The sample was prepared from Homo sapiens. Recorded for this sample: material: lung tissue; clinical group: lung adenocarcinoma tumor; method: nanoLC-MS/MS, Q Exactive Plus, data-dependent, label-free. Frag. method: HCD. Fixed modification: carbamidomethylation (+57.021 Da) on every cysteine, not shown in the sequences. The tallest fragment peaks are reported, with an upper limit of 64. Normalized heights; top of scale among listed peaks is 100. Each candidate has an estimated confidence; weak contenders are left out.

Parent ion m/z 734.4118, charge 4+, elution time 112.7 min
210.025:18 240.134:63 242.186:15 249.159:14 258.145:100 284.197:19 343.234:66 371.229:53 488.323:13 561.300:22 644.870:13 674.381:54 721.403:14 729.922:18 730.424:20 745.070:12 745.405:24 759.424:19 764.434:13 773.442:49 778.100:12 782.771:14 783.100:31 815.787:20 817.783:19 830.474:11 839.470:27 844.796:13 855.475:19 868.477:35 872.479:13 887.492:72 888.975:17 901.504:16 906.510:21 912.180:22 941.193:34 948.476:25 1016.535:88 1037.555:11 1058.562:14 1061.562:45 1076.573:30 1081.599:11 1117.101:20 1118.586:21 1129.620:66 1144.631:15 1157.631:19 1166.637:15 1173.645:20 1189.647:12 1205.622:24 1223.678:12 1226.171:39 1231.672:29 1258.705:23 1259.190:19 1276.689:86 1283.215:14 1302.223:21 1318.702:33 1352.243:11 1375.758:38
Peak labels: 561.300 -> y5 | 674.381 -> y6 | 773.442 -> y7 | 887.492 -> y8 | 1016.535 -> y9 | 1129.620 -> y10 | 1276.689 -> y11 | 1375.758 -> y12 | 1144.631 -> y20^2 | 1226.171 -> y21^2 | 817.783 -> y21^3 | 855.475 -> y22^3 | 912.180 -> y24^3 | 941.193 -> y25^3 | 258.145 -> b3 | 371.229 -> b4 | 1318.702 -> b12 | 1081.599 -> b19^2 | 721.403 -> b19^3 | 240.134 -> b3-18 | 343.234 -> a4 | 729.922 -> prec-18^4 | 242.186 -> int. LK | 284.197 -> int. GLI | 488.323 -> int. LKVF
Peptide matches:
1) ISGLIYEETRGVLKVFLENVIRDAVT (confidence 99%)
Mods: none
Molecular formula: C133H220N34O40
Monoisotopic mass: 2933.6226 Da
Share of listed intensity explained: 58%
Bonds covered: 15 of 25
Protein match: Histone H4 (H4C1, P62805)
Protein's organism: Homo sapiens
Residues the ladder does not order: E7-V12, L13-K14, R22-T26